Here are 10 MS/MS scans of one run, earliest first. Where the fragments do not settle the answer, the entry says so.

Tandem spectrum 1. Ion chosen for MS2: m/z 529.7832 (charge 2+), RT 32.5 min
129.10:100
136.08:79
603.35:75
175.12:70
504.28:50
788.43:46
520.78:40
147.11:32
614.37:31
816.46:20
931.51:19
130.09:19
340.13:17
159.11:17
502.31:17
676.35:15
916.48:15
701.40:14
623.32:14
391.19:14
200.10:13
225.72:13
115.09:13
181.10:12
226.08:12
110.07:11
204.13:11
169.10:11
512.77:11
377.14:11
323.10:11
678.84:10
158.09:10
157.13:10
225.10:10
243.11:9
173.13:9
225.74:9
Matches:
- QNNVVITDR - highly likely, 95%
Calculated monoisotopic mass: 1057.5516 Da; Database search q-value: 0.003; Organism: Solanum lycopersicum; Precursor neutral mass: 1057.552 Da; Order taken from the database: Q1-N2, N3-V4, T7-D8
Annotated peaks: 603.35 y5; 175.12 y1; 504.28 y4; 520.78 parent-H2O++; 816.46 y7; 340.13 b3-NH3; 391.19 y3; 226.08 b2-NH3; 158.09 y1-NH3; 225.10 b2-H2O; 243.11 b2

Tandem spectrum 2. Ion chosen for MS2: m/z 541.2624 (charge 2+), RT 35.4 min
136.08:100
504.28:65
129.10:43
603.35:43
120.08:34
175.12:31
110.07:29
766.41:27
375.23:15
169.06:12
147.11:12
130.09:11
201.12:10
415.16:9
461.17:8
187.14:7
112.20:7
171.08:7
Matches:
- EGEYVETVR - almost certain, 98%
Calculated monoisotopic mass: 1080.5088 Da; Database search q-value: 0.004; Organism: Solanum lycopersicum; Precursor neutral mass: 1080.510 Da; Order taken from the database: E1-E3, T7-V8
Annotated peaks: 136.08 immonium Y; 504.28 y4; 603.35 y5; 175.12 y1; 766.41 y6; 375.23 y3; 169.06 b2-H2O; 201.12 int. TV; 461.17 b4-H2O

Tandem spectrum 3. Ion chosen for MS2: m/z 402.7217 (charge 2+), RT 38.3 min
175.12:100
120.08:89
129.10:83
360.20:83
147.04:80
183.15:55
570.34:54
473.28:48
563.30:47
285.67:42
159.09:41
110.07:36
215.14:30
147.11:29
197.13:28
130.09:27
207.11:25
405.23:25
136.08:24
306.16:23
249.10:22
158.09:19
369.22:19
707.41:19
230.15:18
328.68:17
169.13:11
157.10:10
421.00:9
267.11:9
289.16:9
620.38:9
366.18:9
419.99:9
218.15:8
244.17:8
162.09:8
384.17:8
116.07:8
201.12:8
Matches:
- FSPIAGGR - highly likely, 85%
Calculated monoisotopic mass: 803.4290 Da; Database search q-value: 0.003; Organism: Solanum lycopersicum; Precursor neutral mass: 803.429 Da; Order taken from the database: F1-S2
Annotated peaks: 175.12 y1; 120.08 immonium F; 360.20 y4; 570.34 y6; 473.28 y5; 285.67 y6++; 207.11 a2; 158.09 y1-NH3; 289.16 y3

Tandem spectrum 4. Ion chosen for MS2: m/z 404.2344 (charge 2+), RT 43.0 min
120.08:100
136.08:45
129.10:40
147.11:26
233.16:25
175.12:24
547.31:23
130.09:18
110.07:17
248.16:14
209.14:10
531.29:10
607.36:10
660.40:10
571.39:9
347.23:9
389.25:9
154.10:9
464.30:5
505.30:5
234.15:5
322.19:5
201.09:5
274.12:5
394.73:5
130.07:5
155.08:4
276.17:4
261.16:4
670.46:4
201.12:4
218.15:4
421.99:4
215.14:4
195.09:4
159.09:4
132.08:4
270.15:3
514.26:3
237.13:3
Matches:
- FLAEVTK - more likely than not, 80%
Precursor neutral mass: 806.454 Da
Annotated peaks: 120.08 immonium F; 129.10 y1-H2O; 147.11 y1; 233.16 a2; 547.31 y5; 130.09 y1-NH3; 248.16 y2; 660.40 y6; 347.23 y3; 322.19 y6-NH3++; 201.09 int. AE; 261.16 b2; 201.12 int. VT

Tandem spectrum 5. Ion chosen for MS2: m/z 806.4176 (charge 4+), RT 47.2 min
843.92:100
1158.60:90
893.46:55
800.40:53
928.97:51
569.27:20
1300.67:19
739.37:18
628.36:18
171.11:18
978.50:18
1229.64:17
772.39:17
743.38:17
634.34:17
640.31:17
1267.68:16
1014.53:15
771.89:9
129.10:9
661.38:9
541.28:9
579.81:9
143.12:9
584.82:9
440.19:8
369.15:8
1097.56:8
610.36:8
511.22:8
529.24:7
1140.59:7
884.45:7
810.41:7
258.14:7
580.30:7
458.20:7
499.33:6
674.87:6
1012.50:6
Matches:
- RFGRIC(cam)KPLTWAHGDIFLM(ox)C(cam)LSSSQIL - about even, 50%
Precursor neutral mass: 3221.641 Da
Annotated peaks: 1158.60 b19++; 772.39 b6-H2O; 634.34 y6

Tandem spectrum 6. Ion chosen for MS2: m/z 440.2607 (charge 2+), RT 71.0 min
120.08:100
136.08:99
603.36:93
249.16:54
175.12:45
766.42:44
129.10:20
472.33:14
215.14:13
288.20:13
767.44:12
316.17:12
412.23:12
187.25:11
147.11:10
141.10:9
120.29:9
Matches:
- IYMALLR - highly likely, 95%
Calculated monoisotopic mass: 878.5048 Da; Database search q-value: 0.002; Precursor neutral mass: 878.507 Da; Order taken from the database: A4-L5
Annotated peaks: 136.08 immonium Y; 603.36 y5; 249.16 a2; 175.12 y1; 766.42 y6; 472.33 y4; 288.20 y2; 316.17 int. MAL

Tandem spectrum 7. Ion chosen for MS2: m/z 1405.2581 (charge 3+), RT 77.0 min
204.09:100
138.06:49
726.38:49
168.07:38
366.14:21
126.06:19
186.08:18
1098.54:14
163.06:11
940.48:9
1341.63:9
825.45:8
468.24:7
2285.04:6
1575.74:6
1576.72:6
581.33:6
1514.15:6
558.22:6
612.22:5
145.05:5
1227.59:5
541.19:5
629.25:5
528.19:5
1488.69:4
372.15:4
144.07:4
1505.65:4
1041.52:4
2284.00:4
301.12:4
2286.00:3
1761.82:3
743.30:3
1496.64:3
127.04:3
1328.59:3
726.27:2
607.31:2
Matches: none found
Precursor neutral mass: 4212.752 Da

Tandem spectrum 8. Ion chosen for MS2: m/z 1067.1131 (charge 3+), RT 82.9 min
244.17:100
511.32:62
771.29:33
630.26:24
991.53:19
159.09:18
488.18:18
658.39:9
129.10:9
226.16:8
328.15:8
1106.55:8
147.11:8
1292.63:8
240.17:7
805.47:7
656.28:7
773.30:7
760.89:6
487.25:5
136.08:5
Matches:
- NESQAPNSTVSEVM(ox)TNPDATSSSDC(cam)SDQPK - about even, 60%
Precursor neutral mass: 3198.317 Da
Annotated peaks: 244.17 y2; 129.10 y1-H2O; 226.16 y2-H2O; 147.11 y1; 487.25 y4

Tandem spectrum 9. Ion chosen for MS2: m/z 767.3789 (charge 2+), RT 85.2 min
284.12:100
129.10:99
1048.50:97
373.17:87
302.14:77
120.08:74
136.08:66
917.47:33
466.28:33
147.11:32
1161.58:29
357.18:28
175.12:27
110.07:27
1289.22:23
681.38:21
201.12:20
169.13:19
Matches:
- DSVAIMDELQDIGK - highly likely, 90%
Calculated monoisotopic mass: 1532.7392 Da; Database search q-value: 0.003; Organism: Solanum lycopersicum; Precursor neutral mass: 1532.743 Da; Order taken from the database: D1-V3, D7-G13
Annotated peaks: 284.12 b3-H2O; 129.10 y1-H2O; 1048.50 y9; 373.17 b4; 302.14 b3; 917.47 y8; 147.11 y1; 1161.58 y10; 357.18 int. LQD

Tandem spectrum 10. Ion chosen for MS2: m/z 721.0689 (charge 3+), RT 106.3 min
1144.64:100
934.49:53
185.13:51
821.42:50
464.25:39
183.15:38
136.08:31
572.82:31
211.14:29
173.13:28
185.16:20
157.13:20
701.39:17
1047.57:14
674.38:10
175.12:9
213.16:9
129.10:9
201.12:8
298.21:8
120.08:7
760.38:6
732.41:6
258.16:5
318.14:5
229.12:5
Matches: no peptide assigned
Precursor neutral mass: 2160.185 Da

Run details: The sample analysed here came from Solanum lycopersicum. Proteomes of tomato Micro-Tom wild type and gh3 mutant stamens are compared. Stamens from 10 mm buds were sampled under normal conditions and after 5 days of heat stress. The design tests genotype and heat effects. Experimental condition: strain: Micro-Tom; material: stamens from 10 mm floral buds. Digested with trypsin. Acquisition was done on Q Exactive.